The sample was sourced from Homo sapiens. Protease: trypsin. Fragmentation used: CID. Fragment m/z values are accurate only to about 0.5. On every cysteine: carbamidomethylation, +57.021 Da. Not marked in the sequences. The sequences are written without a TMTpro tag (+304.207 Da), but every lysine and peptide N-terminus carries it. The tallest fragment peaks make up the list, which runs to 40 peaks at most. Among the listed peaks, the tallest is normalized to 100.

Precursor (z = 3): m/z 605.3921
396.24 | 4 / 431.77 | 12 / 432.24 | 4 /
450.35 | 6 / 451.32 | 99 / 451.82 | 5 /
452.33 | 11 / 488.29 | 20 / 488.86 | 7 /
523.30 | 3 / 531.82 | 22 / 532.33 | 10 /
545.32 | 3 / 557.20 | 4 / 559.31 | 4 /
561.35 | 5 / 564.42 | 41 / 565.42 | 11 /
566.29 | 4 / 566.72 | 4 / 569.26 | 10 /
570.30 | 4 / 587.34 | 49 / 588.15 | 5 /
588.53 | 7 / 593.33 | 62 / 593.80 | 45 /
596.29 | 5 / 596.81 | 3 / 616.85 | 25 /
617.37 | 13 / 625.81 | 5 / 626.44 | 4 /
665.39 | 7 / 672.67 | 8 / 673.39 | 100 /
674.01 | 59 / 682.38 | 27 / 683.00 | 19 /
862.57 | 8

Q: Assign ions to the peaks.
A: {"431.77": "b5(2+)", "451.32": "y1", "488.29": "b6(2+)", "531.82": "b7(2+)", "564.42": "y2", "569.26": "y8(2+)", "665.39": "y3", "673.39": "b10-H2O(2+)", "682.38": "b10(2+)", "862.57": "b5"}

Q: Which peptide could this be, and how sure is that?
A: LFLIAISSTLK
Estimated confidence: high
Could also be: none close